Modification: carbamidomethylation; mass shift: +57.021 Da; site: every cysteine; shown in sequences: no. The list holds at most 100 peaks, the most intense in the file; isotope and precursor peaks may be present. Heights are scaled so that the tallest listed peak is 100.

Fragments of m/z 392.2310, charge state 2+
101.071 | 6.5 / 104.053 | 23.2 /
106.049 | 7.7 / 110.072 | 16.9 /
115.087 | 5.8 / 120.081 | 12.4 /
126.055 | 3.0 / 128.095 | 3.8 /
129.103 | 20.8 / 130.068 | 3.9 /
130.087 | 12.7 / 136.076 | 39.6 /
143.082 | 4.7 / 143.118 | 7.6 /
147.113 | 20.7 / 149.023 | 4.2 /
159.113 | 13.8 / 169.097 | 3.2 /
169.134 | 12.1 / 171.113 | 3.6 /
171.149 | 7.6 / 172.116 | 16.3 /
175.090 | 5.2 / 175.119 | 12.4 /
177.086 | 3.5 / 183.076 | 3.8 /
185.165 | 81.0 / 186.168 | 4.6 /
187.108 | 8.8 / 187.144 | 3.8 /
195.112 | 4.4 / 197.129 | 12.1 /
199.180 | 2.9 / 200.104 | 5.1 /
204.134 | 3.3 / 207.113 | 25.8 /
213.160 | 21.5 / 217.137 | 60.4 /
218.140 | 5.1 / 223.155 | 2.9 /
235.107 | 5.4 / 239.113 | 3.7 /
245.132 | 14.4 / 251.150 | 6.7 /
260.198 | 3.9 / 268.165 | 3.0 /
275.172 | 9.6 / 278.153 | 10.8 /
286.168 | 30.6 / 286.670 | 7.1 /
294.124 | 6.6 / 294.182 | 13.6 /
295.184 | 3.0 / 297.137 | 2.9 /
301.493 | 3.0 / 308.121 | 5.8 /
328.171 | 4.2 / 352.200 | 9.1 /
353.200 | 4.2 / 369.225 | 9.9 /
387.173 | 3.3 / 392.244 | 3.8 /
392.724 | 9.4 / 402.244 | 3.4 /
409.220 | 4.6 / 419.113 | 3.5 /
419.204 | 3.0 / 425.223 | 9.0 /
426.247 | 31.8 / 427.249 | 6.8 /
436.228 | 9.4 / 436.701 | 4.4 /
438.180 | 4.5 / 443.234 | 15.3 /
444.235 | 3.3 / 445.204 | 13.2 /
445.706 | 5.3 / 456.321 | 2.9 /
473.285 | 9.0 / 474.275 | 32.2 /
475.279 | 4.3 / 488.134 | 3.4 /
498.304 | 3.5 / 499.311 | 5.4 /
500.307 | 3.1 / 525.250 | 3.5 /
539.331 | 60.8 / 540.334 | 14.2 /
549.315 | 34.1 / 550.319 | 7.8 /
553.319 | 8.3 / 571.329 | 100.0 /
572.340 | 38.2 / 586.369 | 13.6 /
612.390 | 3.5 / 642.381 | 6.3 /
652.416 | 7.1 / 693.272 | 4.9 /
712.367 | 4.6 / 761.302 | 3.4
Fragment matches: 175.119 y1 | 369.225 y3 | 426.247 y4 | 539.331 y5 | 652.416 y6 | 245.132 b2 | 352.200 y3-NH3 | 409.220 y4-NH3 | 217.137 a2 | 268.165 internal IGP | 104.053 M immonium | 218.140 a2+i | 353.200 y3-NH3+i | 427.249 y4+i | 540.334 y5+i
Sequence: MIIGPPR (90%) / MLLGPPR (5%)
Leucine and isoleucine cannot be told apart here.
Calculated monoisotopic mass: 782.4473 Da; Intensity explained: 23%; Cleavages seen: 5 of 6; Precursor neutral mass: 782.447 Da; Order not fixed by the main ion series: none

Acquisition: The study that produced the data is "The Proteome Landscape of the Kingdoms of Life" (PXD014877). Conditions of this sample: organism: Gallus gallus; fraction: high-pH fraction 7. Proteins were cut into peptides with trypsin. Acquisition: HCD on Q Exactive.